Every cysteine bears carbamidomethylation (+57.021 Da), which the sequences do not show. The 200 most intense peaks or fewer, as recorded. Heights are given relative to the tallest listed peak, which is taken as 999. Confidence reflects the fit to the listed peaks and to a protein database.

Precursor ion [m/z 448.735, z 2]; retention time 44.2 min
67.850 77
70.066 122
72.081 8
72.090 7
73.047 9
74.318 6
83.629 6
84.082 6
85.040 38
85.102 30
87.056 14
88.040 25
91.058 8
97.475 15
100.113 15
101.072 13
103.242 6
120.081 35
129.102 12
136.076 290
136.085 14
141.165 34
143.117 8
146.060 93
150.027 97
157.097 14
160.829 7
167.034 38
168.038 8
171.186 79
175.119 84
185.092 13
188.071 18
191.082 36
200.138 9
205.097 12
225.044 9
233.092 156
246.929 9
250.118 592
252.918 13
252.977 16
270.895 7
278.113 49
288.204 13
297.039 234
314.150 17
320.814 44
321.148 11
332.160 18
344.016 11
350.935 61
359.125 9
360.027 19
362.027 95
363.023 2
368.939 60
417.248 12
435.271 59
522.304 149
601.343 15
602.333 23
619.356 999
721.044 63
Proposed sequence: NYPSFLR, confident
Modified residues: none; Explained intensity: 62%; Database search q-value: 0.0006; Observed mass: 895.455 Da
Peak identities:
  619.356 y5
  250.118 a2
  136.076 imm. Y
  522.304 y4
  70.066 imm. P
  175.119 y1
  435.271 y3
  278.113 b2
  120.081 imm. F
  602.333 y5-NH3
  332.160 PSF internal
  314.150 PSF-H2O internal
  601.343 y5-H2O
  157.097 PS-CO internal
  87.056 a1
  288.204 y2
  185.092 PS internal

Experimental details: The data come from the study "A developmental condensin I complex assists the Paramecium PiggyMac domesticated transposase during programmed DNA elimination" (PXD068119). Sample organism: Paramecium tetraurelia. Proteolysis was carried out with trypsin. Measured on timsTOF Pro 2.